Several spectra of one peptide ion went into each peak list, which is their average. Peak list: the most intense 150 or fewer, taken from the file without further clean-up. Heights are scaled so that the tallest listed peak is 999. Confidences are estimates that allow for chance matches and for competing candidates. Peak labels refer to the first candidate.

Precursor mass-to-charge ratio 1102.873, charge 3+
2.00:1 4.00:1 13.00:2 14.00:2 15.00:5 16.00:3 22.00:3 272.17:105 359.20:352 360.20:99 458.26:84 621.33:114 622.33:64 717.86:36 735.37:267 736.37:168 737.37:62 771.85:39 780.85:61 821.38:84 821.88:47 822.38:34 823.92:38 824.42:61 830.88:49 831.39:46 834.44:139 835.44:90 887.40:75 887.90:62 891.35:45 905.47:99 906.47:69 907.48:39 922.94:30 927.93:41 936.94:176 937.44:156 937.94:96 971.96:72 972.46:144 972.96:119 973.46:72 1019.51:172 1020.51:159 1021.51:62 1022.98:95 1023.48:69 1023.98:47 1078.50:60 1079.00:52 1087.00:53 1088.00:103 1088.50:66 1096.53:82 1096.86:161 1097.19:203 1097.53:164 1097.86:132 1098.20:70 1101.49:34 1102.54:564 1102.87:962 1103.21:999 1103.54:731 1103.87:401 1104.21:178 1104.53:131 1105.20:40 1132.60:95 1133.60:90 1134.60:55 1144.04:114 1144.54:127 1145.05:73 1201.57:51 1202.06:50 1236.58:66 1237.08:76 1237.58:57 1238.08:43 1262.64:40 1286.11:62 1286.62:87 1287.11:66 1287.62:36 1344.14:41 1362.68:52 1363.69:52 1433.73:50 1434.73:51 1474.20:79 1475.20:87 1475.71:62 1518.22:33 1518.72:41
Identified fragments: [(1103.21, "prec^3+i"), (1102.87, "prec^3"), (1103.54, "prec^3+2i"), (1103.87, "prec^3+3i"), (359.20, "y3"), (735.37, "y6"), (1019.51, "y9"), (736.37, "y6+i"), (1020.51, "y9+i"), (834.44, "y7"), (621.33, "y5"), (272.17, "y2"), (1088.00, "b22^2"), (360.20, "y3+i"), (905.47, "y8"), (1132.60, "y10"), (1133.60, "y10+i"), (835.44, "y7+i"), (458.26, "y4"), (906.47, "y8+i"), (1088.50, "b22^2+i"), (622.33, "y5+i"), (1021.51, "y9+2i"), (737.37, "y6+2i"), (824.42, "y16^2+i"), (1134.60, "y10+2i"), (1362.68, "y12"), (1363.69, "y12+i"), (1201.57, "b24^2"), (1434.73, "y13+i"), (1202.06, "b24^2+i"), (1433.73, "y13"), (830.88, "b16^2"), (831.39, "b16^2+i"), (1518.72, "b30^2+i"), (907.48, "y8+2i"), (823.92, "y16^2"), (1518.22, "b30^2")]
Proposed peptides: {"SGEYM[Oxidation]THAPLGSLNSVGGVATEINAVNYVSPR": "good"}
Order taken from the database: S1-V16, G17-V19, T21-E22, P31-R32

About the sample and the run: In terms of species, the sample is from Zea mays. Fragmentation used: CID.